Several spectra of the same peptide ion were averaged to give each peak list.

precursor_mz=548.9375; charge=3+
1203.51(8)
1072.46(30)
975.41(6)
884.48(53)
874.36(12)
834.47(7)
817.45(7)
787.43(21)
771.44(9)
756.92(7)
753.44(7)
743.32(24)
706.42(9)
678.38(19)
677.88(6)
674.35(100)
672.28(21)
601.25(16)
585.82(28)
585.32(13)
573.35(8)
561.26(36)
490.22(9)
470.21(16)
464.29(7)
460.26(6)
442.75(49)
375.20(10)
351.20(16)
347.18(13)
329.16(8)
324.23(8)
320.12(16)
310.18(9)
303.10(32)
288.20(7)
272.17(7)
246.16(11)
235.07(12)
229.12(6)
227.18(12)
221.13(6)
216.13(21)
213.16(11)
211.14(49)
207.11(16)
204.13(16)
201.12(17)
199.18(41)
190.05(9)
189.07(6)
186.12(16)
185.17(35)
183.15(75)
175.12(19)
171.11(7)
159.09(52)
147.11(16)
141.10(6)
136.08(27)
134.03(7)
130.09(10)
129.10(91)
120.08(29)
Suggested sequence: LLSKMPTMAAMC(+57.02)YK (confidence 0.99)
Theoretical neutral mass: 1643.7907 Da; Matched intensity: 34%; Bond coverage: 11 of 13; Protein match: Citrate synthase (gltA, P0ABH7)
Fragment assignments:
147.11: y1
310.18: y2
470.21: y3
601.25: y4
672.28: y5
743.32: y6
874.36: y7
975.41: y8
1072.46: y9
1203.51: y10
227.18: b2
573.35: b5
771.44: b7
129.10: y1-H2O
130.09: y1-NH3
753.44: b7-H2O
442.75: b8-H2O^2
199.18: a2
329.16: int(SKM-H2O)
347.18: int(SKM)
460.26: int(LSKM)
136.08: immonium Y

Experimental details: This one is from Escherichia coli. Peptides were fragmented with HCD.